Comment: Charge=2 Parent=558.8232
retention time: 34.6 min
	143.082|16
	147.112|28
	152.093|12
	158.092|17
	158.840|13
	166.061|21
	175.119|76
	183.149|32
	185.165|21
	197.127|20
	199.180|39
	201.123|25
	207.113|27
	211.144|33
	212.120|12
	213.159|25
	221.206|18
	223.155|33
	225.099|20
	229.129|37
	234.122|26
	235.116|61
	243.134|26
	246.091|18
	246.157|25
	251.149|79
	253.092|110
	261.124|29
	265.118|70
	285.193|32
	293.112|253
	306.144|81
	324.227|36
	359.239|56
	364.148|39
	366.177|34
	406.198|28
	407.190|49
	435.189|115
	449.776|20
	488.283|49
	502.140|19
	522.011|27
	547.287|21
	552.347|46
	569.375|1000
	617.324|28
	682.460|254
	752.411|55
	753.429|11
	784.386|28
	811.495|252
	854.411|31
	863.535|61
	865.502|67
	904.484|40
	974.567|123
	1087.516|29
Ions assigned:
175.119 y1
246.157 y2
359.239 y3
569.375 y5
285.193 y5 2+
682.460 y6
811.495 y7
974.567 y8
143.082 b2
306.144 b3
435.189 b4
158.092 y1-NH3
229.129 y2-NH3
552.347 y5-NH3
407.190 a4
183.149 int. IP-CO
211.144 int. IP
243.134 int. EI
265.118 int. YE-CO
293.112 int. YE
324.227 int. IPI
364.148 int. AYE
406.198 int. YEI
Putative IDs:
1. AAYEIPIIAR (0.99)
Molecular formula: C52H85N13O14
Explained intensity: 70%
Backbone bonds with an ion: 7 of 9
Stretches of unproven order: P6-I7

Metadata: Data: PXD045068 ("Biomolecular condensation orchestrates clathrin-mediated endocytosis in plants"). Organism(s): Arabidopsis thaliana. The study asks how the disordered TPLATE complex subunits AtEH1 and AtEH2 drive biomolecular condensation during clathrin-mediated endocytosis in plants. Proximity labelling with AtEH1 fused to TurboID in Arabidopsis cell suspension cultures identified proximal proteins, compared against a large set of TurboID experiments with unrelated baits. Recorded for this sample: strain: PSB-D; material: cell suspension culture. Digestion enzyme: trypsin. Instrument of acquisition: Q Exactive.